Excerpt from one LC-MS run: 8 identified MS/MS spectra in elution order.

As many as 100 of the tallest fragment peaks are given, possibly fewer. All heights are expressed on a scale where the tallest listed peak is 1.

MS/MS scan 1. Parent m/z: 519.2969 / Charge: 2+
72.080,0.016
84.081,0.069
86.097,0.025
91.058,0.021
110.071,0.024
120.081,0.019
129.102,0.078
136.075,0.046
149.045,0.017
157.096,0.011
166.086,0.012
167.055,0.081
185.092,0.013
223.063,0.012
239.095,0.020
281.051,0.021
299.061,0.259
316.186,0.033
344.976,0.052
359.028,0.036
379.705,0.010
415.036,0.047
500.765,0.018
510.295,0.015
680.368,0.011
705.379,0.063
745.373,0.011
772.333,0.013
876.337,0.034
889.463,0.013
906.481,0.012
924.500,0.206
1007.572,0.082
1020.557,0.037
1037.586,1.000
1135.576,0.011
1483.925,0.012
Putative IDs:
1. SPRRPGAPSL - 90%
Precursor neutral mass: 1036.579 Da
Order not fixed by the main ion series: S1-P2, R3-A7, P8-S9
Explained peaks: precursor 1037.586; b_7-NH3 705.379; y_3 316.186; imm(L/I) 86.097; precursor-H2O^2 510.295; b_2 185.092; b_9-NH3 889.463; b_9 906.481; y_7-NH3 680.368; a_2 157.096

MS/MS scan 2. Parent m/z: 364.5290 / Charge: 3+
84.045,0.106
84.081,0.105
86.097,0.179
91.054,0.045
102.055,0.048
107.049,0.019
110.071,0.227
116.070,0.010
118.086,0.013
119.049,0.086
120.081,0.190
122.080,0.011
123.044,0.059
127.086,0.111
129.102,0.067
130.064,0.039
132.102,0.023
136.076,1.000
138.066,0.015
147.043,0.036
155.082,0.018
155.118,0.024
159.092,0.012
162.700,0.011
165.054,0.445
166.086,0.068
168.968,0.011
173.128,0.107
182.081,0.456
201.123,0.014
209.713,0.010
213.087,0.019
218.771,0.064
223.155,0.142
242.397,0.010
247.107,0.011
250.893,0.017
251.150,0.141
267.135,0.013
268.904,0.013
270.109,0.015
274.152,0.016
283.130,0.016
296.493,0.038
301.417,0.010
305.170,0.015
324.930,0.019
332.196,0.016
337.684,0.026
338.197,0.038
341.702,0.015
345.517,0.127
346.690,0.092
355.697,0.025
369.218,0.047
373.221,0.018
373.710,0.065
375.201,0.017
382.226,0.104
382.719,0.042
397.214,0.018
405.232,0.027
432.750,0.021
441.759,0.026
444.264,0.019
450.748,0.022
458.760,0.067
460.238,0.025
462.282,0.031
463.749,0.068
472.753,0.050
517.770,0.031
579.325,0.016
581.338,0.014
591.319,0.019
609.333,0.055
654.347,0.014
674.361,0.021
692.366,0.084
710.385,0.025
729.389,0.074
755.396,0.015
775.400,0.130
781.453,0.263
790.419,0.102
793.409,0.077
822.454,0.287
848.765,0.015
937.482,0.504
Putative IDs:
1. HIKTETVTY - 98%
Precursor neutral mass: 1090.565 Da
Order not fixed by the main ion series: H1-I2, K3-E5
Explained peaks: imm(Y) 136.076; y_8-NH3 937.482; y_1 182.081; imm(H) 110.071; imm(L/I) 86.097; a_2 223.155; b_2 251.150; int. TV-CO 173.128; imm(E-H2O) 84.045; imm(K-NH3) 84.081; b_6-H2O^2 346.690; b_6-H2O 692.366; b_5 609.333; imm(E) 102.055; b_4-H2O 462.282; b_7^2 405.232; int. KTET 460.238; b_6^2 355.697; b_6 710.385; b_5-H2O 591.319; y_2 283.130; b_5^2 305.170; a_5 581.338; int. TV 201.123

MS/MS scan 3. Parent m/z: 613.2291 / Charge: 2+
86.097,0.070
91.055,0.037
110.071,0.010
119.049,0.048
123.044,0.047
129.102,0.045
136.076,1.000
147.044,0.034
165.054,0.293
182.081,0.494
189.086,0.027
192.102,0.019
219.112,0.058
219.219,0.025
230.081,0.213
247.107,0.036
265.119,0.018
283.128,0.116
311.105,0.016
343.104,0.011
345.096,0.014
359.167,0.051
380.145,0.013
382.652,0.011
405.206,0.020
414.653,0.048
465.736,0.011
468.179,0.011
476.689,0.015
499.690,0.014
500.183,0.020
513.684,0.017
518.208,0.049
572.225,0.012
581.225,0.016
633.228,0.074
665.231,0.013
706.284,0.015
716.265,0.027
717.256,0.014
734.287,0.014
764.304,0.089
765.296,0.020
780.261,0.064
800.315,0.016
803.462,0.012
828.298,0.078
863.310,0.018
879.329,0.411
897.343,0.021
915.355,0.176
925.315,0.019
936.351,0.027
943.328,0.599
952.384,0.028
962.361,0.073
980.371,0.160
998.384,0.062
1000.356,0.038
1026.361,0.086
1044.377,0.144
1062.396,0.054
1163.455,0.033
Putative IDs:
1. YM(ox)DRMDDTY - 99%
Precursor neutral mass: 1224.444 Da
Order not fixed by the main ion series: R4-D6
Explained peaks: imm(Y) 136.076; b_7 943.328; y_1 182.081; b_7-CH4SO 879.329; y_7 915.355; b_8-CH4SO 980.371; b_8 1044.377; y_2 283.128; b_6-CH4SO 764.304; b_8-H2O 1026.361; b_6 828.298; y_8-CH4SO 998.384; y_8 1062.396; b_6^2 414.653; b_2-CH4SO 247.107; y_7-H2O 897.343; b_7-H2O 925.315; y_2-H2O 265.119; b_8-H2O^2 513.684; b_2 311.105; precursor-CH4SO^2 581.225; y_6 800.315; y_3-H2O 380.145

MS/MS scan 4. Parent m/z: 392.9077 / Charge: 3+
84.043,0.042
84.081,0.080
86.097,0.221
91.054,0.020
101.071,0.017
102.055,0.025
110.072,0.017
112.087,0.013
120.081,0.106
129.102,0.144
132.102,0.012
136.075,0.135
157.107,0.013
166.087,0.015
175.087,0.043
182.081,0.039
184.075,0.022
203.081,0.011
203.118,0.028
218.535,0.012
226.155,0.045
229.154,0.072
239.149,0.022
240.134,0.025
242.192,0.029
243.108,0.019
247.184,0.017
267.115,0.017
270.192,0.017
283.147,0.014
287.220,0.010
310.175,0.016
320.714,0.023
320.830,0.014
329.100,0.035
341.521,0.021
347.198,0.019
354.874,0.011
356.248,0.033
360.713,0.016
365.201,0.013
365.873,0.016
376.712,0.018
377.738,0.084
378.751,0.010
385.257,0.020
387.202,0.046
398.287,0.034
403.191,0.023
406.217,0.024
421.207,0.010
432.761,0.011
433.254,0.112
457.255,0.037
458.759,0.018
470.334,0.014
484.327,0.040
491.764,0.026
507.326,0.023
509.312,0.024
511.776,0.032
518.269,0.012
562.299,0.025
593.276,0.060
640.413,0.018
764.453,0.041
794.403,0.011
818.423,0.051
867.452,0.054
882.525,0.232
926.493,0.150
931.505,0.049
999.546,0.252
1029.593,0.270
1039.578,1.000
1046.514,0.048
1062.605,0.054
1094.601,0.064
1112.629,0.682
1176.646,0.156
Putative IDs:
1. RLKLEVQKY - 90%
Precursor neutral mass: 1175.701 Da
Order not fixed by the main ion series: R1-L2, L4-E5, V6-Q7
Explained peaks: imm(L/I) 86.097; imm(Y) 136.075; imm(K-NH3) 84.081; y_1 182.081; b_3 398.287; imm(E) 102.055; b_5^2 320.714; b_5 640.413; imm(Q) 101.071; b_2 270.192; b_4-H2O^2 247.184; y_2 310.175; imm(R-NH3) 112.087; y_3-NH3 421.207

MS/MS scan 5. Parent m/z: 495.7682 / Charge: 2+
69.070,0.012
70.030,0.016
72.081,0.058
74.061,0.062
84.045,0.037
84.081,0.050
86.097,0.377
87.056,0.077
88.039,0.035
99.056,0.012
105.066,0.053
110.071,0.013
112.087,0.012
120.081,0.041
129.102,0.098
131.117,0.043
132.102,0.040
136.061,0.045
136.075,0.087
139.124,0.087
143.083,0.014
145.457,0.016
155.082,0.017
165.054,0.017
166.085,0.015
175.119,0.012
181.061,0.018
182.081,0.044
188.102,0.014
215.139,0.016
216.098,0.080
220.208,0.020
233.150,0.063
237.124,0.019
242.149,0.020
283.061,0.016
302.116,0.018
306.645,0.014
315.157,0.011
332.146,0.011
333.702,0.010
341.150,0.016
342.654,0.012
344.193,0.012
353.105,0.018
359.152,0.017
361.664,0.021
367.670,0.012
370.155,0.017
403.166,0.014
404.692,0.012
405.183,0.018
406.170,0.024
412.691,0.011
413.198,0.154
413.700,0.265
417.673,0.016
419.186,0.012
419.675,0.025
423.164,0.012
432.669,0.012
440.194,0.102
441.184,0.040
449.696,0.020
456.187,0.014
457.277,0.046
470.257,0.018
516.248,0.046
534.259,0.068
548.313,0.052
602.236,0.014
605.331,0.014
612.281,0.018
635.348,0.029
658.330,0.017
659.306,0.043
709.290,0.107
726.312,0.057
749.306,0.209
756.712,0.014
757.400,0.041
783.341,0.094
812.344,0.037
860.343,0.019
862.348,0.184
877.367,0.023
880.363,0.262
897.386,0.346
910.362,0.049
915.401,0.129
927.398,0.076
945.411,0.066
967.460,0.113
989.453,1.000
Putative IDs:
1. SQKIPGM(ox)TL - 90%
Precursor neutral mass: 989.522 Da
Order not fixed by the main ion series: S1-Q2, P5-M7
Explained peaks: imm(L/I) 86.097; b_2 216.098; y_5 534.259; y_2 233.150; imm(T) 74.061; imm(K-NH3) 84.081; b_4 457.277; y_5-H2O 516.248; y_1 132.102; imm(Q-NH3) 84.045; y_2-H2O 215.139; a_2 188.102; b_3 344.193

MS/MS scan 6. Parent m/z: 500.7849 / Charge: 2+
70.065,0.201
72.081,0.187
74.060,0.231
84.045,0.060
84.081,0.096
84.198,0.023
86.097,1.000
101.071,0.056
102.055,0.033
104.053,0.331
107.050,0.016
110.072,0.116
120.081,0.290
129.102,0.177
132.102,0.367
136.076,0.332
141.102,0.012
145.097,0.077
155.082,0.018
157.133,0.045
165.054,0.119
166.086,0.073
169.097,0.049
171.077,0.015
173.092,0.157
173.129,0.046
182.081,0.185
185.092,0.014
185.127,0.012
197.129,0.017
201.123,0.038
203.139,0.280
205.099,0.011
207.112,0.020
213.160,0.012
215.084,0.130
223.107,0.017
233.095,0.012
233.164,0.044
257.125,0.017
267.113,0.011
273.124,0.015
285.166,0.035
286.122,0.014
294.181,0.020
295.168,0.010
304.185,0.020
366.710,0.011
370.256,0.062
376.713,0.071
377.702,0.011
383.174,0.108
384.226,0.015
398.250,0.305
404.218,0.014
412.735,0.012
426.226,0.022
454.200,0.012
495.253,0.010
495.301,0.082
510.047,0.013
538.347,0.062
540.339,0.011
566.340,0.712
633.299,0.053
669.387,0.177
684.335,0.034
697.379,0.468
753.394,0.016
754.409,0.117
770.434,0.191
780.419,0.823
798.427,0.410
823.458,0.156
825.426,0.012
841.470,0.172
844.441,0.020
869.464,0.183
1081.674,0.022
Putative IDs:
1. RQLPAMTAL - 99%
Precursor neutral mass: 999.555 Da
Order not fixed by the main ion series: R1-Q2
Explained peaks: imm(L/I) 86.097; b_7-H2O 780.419; b_5 566.340; b_6 697.379; b_7 798.427; y_1 132.102; imm(M) 104.053; b_3 398.250; y_2 203.139; imm(T) 74.060; imm(P) 70.065; a_7 770.434; b_8 869.464; a_6 669.387; a_8 841.470; int. TA 173.092; int. MT-H2O 215.084; b_4 495.301; int. TA-CO 145.097; a_5 538.347; a_3 370.256; imm(Q-NH3) 84.045; imm(Q) 101.071; int. PA 169.097; b_2 285.166; b_8-H2O^2 426.226; y_3 304.185; int. TA-H2O 155.082; int. MT 233.095; int. PA-CO 141.102; y_2-H2O 185.127; int. MT-CO 205.099

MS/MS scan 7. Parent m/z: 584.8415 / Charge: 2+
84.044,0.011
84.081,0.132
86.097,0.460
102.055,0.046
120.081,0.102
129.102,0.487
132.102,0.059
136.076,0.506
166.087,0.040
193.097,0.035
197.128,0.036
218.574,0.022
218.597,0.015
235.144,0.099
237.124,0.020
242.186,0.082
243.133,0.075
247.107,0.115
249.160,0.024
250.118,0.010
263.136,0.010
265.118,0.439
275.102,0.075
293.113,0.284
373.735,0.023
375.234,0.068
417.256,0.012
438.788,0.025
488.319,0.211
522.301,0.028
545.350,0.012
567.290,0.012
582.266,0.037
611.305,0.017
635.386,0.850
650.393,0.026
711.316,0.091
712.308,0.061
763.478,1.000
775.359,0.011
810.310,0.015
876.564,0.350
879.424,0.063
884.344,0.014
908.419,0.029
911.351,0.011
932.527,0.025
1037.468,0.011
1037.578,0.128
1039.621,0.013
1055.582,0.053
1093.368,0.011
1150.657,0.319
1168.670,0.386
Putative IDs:
1. EYIKFLRSI - 99%
Precursor neutral mass: 1167.668 Da
Order not fixed by the main ion series: R7-S8
Explained peaks: y_6 763.478; y_5 635.386; imm(Y) 136.076; imm(L/I) 86.097; a_2 265.118; precursor 1168.670; y_7 876.564; b_2 293.113; y_4 488.319; imm(K-NH3) 84.081; b_8 1037.578; imm(F) 120.081; int. IK 242.186; b_2-H2O 275.102; y_3 375.234; y_1 132.102; a_1 102.055; y_7^2 438.788; b_7-H2O 932.527; y_6-NH3^2 373.735; y_8 1039.621; imm(E-H2O) 84.044

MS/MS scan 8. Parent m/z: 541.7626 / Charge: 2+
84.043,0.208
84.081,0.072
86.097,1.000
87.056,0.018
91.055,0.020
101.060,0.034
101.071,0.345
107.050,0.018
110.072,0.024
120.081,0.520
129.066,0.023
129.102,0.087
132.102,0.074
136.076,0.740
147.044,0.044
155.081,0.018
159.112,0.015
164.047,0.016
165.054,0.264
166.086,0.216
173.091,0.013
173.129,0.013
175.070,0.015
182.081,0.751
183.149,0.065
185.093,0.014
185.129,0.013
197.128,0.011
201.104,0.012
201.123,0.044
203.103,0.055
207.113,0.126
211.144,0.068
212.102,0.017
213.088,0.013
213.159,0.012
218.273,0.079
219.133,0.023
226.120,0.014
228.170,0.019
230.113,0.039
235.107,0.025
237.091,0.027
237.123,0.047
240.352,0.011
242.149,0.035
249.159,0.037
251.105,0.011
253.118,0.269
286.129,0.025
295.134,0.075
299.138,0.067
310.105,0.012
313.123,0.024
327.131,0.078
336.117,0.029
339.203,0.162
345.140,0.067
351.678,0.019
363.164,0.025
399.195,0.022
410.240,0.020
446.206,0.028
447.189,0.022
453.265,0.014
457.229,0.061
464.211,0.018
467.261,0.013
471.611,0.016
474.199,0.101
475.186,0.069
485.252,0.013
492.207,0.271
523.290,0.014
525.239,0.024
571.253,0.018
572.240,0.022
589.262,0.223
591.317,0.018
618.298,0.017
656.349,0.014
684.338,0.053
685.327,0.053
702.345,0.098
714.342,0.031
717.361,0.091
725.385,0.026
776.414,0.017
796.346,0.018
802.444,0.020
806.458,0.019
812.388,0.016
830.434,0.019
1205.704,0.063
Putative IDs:
1. QTDFPLQAY - 99%
Precursor neutral mass: 1081.511 Da
Order not fixed by the main ion series: Q1-T2
Explained peaks: imm(L/I) 86.097; y_1 182.081; imm(Y) 136.076; imm(F) 120.081; a_1 101.071; b_4 492.207; y_2 253.118; b_5 589.262; imm(Q-NH3) 84.043; int. PLQ 339.203; b_4-H2O 474.199; b_6 702.345; b_3-H2O 327.131; b_4-NH3 475.186; int. PL 211.144; b_3 345.140; int. PL-CO 183.149; b_6-H2O 684.338; b_2 230.113; int. LQ 242.149; y_2-H2O 235.107; y_3-H2O 363.164; b_5-NH3 572.240; int. PLQA 410.240; y_5 591.317; a_4 464.211; b_5-H2O 571.253; b_2-H2O 212.102; b_7-H2O 812.388; b_2-NH3 213.088

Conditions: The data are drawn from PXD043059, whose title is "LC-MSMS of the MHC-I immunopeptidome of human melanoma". The sample was prepared from Homo sapiens. A protease was not used on the sample before the peptides were measured. The experiment used orbitrap as its mass spectrometer.